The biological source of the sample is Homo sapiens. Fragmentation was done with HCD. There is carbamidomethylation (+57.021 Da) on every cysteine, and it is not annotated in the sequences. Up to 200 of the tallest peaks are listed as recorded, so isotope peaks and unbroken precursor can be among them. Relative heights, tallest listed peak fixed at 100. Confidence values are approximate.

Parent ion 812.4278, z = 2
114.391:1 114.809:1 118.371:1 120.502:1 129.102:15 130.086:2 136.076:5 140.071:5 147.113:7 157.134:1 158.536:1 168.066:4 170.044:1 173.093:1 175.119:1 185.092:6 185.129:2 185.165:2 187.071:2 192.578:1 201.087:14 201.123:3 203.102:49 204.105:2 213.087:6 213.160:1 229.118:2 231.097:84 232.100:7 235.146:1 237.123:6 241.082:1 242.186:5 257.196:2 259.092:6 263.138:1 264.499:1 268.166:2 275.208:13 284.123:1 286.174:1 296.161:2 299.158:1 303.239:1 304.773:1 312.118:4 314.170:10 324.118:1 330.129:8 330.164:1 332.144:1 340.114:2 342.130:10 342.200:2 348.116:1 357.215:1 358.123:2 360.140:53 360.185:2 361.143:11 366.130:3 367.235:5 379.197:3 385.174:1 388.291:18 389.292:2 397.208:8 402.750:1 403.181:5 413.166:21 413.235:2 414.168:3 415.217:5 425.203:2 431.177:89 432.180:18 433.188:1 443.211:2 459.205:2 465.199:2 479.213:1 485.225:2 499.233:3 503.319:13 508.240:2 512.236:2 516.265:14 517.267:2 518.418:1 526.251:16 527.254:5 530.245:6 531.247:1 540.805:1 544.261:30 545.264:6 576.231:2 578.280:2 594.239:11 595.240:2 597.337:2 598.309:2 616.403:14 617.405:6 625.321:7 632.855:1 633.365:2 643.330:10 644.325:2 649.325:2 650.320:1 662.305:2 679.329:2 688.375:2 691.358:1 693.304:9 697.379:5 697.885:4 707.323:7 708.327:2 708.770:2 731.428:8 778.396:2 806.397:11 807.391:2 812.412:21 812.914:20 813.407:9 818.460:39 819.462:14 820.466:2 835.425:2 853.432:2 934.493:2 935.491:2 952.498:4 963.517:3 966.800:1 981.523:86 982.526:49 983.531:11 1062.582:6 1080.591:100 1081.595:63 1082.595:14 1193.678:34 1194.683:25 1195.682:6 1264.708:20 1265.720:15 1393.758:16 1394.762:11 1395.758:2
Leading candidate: TEEAIVYSDIDLKK [99%]
Molecular formula: C72H118N16O26
Calculated mass: 1622.8403 Da
Precursor mass error: +0.4 ppm
Cleavages seen: 12 of 13
Protein: Omega-amidase NIT2 (NIT2, Q9NQR4)
Residues: 237-250
Organism: Homo sapiens
Neutral mass: 1622.841 Da
Residues whose order the peaks leave open: T1-E2
Fragment ions: 129.10 = y1-H2O; 130.09 = y1-NH3; 136.08 = immonium Y; 147.11 = y1; 157.13 = internal AI-CO; 173.09 = internal EA-CO; 185.13 = internal AI; 185.17 = internal IV-CO; 201.09 = internal EA; 201.12 = internal DI-CO; 203.10 = a2; 204.11 = a2+i; 213.09 = b2-H2O; 213.16 = internal IV; 229.12 = internal DI; 231.10 = b2; 232.10 = b2+i; 235.15 = internal VY-CO; 241.08 = internal EE-H2O; 242.19 = internal LK; 257.20 = y2-H2O; 259.09 = internal EE; 263.14 = internal VY; 275.21 = y2; 296.16 = internal EAI-H2O; 312.12 = internal EEA-H2O; 314.17 = internal EAI; 330.13 = internal EEA; 332.14 = a3; 342.13 = b3-H2O; 342.20 = internal IDL; 348.12 = internal YSD-H2O; 357.22 = internal DLK; 360.14 = b3; 361.14 = b3+i; 366.13 = internal YSD; 388.29 = y3; 389.29 = y3+i; 403.18 = a4; 413.17 = b4-H2O; 414.17 = b4-H2O+i; 431.18 = b4; 432.18 = b4+i; 443.21 = internal EEAI; 465.20 = internal VYSD; 479.21 = internal YSDI; 503.32 = y4; 516.27 = a5; 517.27 = a5+i; 526.25 = b5-H2O; 527.25 = b5-H2O+i; 540.81 = y9^2; 544.26 = b5; 545.26 = b5+i; 597.34 = y10^2; 616.40 = y5; 617.41 = y5+i; 625.32 = b6-H2O; 632.86 = y11^2; 643.33 = b6; 688.38 = y12-H2O^2; 697.38 = y12^2; 697.89 = y12^2+i; 731.43 = y6; 778.40 = a7; 806.40 = b7; 818.46 = y7; 819.46 = y7+i; 820.47 = y7+2i; 963.52 = y8-H2O; 981.52 = y8; 982.53 = y8+i; 983.53 = y8+2i; 1062.58 = y9-H2O; 1080.59 = y9; 1081.60 = y9+i; 1082.60 = y9+2i; 1193.68 = y10; 1194.68 = y10+i; 1195.68 = y10+2i; 1264.71 = y11; 1265.72 = y11+i; 1393.76 = y12; 1394.76 = y12+i; 1395.76 = y12+2i